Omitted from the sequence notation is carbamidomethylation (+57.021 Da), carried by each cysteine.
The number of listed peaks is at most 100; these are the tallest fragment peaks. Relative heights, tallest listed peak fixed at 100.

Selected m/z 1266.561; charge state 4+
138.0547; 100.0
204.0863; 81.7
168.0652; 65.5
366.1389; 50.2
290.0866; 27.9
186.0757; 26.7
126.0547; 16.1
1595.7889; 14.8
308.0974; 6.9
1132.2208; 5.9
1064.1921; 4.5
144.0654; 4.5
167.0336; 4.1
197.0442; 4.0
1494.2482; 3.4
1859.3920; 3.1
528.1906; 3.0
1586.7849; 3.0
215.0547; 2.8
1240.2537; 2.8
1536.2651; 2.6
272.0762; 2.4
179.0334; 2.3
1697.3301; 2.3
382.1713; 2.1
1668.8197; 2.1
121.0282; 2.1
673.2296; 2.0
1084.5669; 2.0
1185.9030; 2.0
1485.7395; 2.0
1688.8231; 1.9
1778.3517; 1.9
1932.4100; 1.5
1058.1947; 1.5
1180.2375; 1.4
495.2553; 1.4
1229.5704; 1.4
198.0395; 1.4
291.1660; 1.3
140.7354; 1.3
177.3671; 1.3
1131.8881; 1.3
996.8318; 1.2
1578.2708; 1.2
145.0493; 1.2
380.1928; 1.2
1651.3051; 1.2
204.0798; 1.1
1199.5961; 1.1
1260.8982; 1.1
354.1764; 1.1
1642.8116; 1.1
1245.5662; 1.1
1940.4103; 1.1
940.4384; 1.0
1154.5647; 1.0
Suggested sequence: unassigned
Measured neutral mass: 5062.215 Da

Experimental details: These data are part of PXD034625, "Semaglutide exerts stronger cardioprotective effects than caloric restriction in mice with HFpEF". The sample is from Mus musculus. The sample: material: blood plasma. Enzyme: trypsin. MS/MS fragmentation: HCD.